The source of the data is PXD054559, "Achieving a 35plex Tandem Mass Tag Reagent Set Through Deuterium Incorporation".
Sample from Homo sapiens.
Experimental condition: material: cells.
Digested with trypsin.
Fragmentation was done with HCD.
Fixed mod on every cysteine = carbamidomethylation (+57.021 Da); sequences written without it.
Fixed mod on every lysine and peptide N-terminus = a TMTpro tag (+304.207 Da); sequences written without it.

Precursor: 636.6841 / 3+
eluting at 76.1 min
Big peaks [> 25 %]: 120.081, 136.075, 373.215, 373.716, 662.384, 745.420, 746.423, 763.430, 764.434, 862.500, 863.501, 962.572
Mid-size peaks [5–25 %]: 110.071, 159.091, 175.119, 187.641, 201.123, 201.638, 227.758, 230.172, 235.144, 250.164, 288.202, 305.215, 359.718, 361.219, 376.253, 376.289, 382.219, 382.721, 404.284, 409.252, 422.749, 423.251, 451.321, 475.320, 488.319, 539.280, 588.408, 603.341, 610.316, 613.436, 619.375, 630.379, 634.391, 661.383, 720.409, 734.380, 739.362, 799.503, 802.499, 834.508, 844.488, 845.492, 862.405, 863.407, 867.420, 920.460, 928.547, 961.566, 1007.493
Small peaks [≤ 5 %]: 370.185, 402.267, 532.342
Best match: SM(ox)AEQIEADVILLR (fairly confident)
Calculated mass: 1907.0359 Da; Bonds covered: 9 of 13; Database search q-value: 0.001; Source protein: GTP-binding protein 1 (GTPBP1, O00178); Residues: 122-135; Observed mass: 1907.030 Da; Order taken from the database: S1-M2, A8-D9, V10-L12
What each peak is:
| m/z | ion |
|---|---|
| 175.119 | y1 |
| 288.202 | y2 |
| 305.215 | whole tag |
| 539.280 | b2 |
| 610.316 | b3 |
| 613.436 | y5 |
| 739.362 | b4 |
| 799.503 | y7 |
| 867.420 | b5 |
| 928.547 | y8 |